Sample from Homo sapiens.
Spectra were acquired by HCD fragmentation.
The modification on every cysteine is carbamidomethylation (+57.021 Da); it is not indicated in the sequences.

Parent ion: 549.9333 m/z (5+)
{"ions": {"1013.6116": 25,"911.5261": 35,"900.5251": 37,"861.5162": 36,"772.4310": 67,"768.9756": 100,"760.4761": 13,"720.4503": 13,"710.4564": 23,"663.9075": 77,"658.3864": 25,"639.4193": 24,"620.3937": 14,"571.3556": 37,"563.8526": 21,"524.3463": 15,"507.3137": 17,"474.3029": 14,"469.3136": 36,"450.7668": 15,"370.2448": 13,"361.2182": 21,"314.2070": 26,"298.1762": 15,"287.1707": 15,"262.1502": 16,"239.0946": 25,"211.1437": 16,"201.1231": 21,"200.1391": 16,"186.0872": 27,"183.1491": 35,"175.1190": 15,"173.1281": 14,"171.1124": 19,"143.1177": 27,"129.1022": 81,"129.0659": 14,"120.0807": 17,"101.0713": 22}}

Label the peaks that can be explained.
101.07 immonium Q, 129.07 internal GA, 143.12 internal VA-CO, 171.11 internal VA, 173.13 internal LS-CO, 175.12 y1, 183.15 internal PL-CO, 186.09 internal GQ, 200.14 b2, 201.12 internal LS, 211.14 internal PL, 262.15 y2, 298.18 internal PLS, 314.21 internal LSL, 361.22 y3, 370.24 b4, 450.77 y8^2, 469.31 b5, 474.30 y4, 507.31 y9^2, 524.35 internal PLSLL, 563.85 y10^2, 571.36 y5, 620.39 y11^2, 639.42 b7, 658.39 y6, 663.91 y12^2, 710.46 b8, 720.45 y13^2, 768.98 y14^2, 772.43 y7, 861.52 y16^2, 900.53 y8, 911.53 b11, 1013.61 y9

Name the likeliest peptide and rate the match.
1. AKVAVLGASGGIGQPLSLLLKNSPLVSR (99%)

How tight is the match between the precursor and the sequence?
The calculated m/z equals 549.9328; accordingly, the error equals +0.9 ppm.

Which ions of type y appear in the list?
y1, y2, y3, y4, y5, y6, y7, y8, y9, y10, y11, y12, y13, y14 and y16.

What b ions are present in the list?
b2, b4, b5, b7, b8 and b11.